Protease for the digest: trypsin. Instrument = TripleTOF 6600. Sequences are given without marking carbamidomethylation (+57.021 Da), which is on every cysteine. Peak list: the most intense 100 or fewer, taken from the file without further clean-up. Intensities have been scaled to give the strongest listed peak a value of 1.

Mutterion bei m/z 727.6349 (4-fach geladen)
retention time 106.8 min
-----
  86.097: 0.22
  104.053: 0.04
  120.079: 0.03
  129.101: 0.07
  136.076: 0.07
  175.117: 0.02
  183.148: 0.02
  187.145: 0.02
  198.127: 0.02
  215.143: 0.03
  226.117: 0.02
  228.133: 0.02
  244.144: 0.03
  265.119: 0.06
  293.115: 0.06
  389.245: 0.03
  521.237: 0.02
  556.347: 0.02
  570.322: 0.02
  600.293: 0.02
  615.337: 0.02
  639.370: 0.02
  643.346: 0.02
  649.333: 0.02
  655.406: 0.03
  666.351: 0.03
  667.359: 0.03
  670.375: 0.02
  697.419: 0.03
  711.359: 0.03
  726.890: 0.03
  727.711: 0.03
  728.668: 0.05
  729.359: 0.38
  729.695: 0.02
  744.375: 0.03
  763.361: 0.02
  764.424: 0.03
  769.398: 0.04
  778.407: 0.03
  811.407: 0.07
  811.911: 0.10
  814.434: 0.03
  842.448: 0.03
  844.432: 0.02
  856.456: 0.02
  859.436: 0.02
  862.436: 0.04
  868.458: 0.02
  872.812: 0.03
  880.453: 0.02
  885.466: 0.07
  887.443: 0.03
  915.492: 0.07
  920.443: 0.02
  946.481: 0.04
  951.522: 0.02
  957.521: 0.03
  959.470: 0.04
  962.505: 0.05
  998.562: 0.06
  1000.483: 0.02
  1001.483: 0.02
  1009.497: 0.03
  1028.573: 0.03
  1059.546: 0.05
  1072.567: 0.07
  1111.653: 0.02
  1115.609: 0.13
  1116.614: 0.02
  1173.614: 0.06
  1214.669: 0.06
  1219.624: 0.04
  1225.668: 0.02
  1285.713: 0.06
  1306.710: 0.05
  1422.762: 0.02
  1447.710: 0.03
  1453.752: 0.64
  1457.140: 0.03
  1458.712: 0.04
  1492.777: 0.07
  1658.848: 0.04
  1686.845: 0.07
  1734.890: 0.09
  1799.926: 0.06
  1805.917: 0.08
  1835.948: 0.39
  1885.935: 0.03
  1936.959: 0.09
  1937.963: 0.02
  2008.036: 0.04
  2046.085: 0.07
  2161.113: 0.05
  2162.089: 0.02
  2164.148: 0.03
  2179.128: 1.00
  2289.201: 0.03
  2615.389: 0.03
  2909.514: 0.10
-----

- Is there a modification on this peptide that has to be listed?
  Nope.

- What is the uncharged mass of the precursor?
  From (m/z − 1.00728) × 4 we get 2906.510 Da.

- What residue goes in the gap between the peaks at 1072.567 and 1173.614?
  Between the peaks lies a gap of 101.047, matching threonine (T), for which the residue mass is 101.048.

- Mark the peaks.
  175.117 (y1), 389.245 (y3), 764.424 (y6), 1306.710 (y11), 711.359 (y12(2+)), 1492.777 (y13), 811.407 (y14(2+)), 1734.890 (y15), 1835.948 (y16), 2046.085 (y18), 2161.113 (y19), 2289.201 (y20), 2615.389 (y24), 915.492 (y25(3+)), 293.115 (b2), 862.436 (b8), 959.470 (b9), 1072.567 (b10), 1173.614 (b11), 887.443 (b17(2+)), 859.436 (y15-17(2+)), 844.432 (b8-18), 265.119 (a2), 228.133 (int. AGV), 86.097 (imm(L/I)), 120.079 (imm(F)), 136.076 (imm(Y)), 811.911 (y14(2+) isotope)

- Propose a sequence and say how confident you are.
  {"YEAGVVKDPITIEADATVRDLFDLTR": "99%"}

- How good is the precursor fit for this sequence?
  The error is +2.7 ppm, given a calculated m/z of 727.6329.

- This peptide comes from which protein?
  Inosine-5'-monophosphate dehydrogenase (guaB, A0A5E7RUV7), residues 89 to 114.

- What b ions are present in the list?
  b2, b8, b9, b10, b11 and b17.

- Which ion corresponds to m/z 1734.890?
  That's y15 at m/z 1734.890, in other words the last 15 residues (IEADATVRDLFDLTR), charge 1+.